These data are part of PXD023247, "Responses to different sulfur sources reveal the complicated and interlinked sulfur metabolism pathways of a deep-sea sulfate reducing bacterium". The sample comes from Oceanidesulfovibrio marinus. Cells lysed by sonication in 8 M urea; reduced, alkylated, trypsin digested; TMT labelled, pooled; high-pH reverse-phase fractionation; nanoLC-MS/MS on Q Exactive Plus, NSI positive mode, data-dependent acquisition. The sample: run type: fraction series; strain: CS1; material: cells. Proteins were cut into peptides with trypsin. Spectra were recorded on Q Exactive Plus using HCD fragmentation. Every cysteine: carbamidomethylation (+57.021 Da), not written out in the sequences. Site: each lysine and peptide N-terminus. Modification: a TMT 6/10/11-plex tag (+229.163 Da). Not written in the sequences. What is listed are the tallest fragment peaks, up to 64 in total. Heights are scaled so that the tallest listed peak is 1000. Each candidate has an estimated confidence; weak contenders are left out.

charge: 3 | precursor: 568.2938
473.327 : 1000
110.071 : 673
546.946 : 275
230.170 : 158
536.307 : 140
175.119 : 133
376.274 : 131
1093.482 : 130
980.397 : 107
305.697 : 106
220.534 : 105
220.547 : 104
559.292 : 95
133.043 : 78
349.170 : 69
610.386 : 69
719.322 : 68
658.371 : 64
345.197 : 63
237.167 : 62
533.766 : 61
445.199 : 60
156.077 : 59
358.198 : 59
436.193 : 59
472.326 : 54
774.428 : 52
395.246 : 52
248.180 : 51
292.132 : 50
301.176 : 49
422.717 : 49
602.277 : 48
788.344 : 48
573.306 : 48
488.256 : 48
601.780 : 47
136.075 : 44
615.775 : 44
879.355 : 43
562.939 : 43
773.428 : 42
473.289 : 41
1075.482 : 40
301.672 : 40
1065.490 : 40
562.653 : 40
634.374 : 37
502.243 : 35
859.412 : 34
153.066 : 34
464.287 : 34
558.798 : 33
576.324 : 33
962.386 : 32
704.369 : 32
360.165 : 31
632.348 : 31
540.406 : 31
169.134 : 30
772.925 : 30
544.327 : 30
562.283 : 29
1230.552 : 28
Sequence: DVDCCTLHPK, probability 0.99
Modifications: only the fixed ones; Precursor mass error: +0.7 ppm; Share of listed intensity explained: 55%; Bonds covered: 8 of 9; Protein's organism: Oceanidesulfovibrio marinus; Measured neutral mass: 1701.860 Da; Stretches of unproven order: V2-D3
Peak labels:
  110.07 imm(H)
  133.04 imm(C(cam))
  230.17 cleaved tag
  237.17 y2²⁺
  305.70 y3²⁺
  345.20 b1
  376.27 y1
  473.33 y2
  559.29 b3
  562.28 prec-H2O³⁺
  610.39 y3
  615.78 b8²⁺
  719.32 b4
  879.36 b5
  962.39 b6-H2O
  980.40 b6
  1065.49 a7
  1075.48 b7-H2O
  1093.48 b7
  1230.55 b8